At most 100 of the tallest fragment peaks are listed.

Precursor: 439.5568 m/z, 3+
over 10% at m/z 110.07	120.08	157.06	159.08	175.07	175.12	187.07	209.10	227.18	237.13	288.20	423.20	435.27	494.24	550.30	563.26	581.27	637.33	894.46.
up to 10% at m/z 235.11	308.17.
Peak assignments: [(175.12, "y1 +R"), (288.20, "y2 +L"), (435.27, "y3 +F"), (550.30, "y4 +D"), (637.33, "y5 +S"), (894.46, "y8 +ASV"), (187.07, "b2 +DA"), (423.20, "b4 +VH"), (494.24, "b5 +A"), (581.27, "b6 +S"), (563.26, "b6-H2O"), (159.08, "a2"), (209.10, "internal HA"), (237.13, "internal VH"), (308.17, "internal AVH"), (110.07, "immonium H"), (120.08, "immonium F")]
Sequence: DAVHASVSDFLR (prob. 99%)
PTMs: none
Formula: C57H89N17O19
Precursor error: -2.6 ppm
Intensity explained: 95%
Bonds covered: 9 of 11
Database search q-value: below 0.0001
Neutral mass: 1315.649 Da

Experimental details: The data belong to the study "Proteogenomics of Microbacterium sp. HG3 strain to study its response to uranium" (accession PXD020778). The sample comes from Microbacterium sp. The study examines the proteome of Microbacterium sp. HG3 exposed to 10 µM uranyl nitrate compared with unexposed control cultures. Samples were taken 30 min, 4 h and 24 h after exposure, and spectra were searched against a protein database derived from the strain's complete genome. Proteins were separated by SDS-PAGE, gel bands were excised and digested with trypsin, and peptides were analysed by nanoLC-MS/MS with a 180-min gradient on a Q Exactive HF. Recorded for this sample: strain: HG3. Proteolysis was carried out with trypsin. MS instrument: Q Exactive HF.